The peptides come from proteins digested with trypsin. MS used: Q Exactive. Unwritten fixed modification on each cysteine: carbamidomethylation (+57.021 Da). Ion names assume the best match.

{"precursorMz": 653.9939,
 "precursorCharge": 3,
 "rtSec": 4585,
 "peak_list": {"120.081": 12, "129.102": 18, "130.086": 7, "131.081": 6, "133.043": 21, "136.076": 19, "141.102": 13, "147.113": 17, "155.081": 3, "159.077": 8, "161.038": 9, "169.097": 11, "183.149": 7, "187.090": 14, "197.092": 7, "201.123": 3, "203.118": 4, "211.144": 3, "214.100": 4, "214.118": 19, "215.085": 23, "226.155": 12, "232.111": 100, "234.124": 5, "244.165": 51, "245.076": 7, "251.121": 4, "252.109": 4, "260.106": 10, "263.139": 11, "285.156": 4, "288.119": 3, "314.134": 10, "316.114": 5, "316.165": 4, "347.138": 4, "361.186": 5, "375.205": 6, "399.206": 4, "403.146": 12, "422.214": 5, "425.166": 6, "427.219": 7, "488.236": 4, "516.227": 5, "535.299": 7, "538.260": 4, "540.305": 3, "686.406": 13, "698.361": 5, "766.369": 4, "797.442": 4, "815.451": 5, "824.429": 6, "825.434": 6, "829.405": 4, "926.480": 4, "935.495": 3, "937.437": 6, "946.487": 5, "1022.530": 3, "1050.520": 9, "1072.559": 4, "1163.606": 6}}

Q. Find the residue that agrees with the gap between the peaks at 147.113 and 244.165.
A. Observed difference: 97.052. Matching residue: proline (P). Residue mass: 97.053.

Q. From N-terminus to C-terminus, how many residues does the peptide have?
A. It contains 17 residues.

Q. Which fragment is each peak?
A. 147.113: y1+; 244.165: y2+; 375.205: y3+; 935.495: y8+; 1072.559: y9+; 260.106: b2+; 347.138: b3+; 129.102: y1-H2O+; 130.086: y1-NH3+; 226.155: y2-H2O+; 133.043: a1+; 232.111: a2+; 131.081: int SA-CO; 159.077: int SA; 245.076: int ED; 252.109: int HN; 285.156: int NGL; 288.119: int SAE; 316.114: int AED; 403.146: int SAED; 422.214: int IHNG; 136.076: imm. Y

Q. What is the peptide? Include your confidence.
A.
* CVSAEDIIHNGLIYMPK | confident, 99%

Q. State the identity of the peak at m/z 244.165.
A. m/z 244.165 is y2+: the last 2 residues (PK), charge 1+.

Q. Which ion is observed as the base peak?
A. Peak m/z 232.111 -> a2+: the first 2 residues (CV), charge 1+, minus CO.

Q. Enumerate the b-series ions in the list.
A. b2 and b3.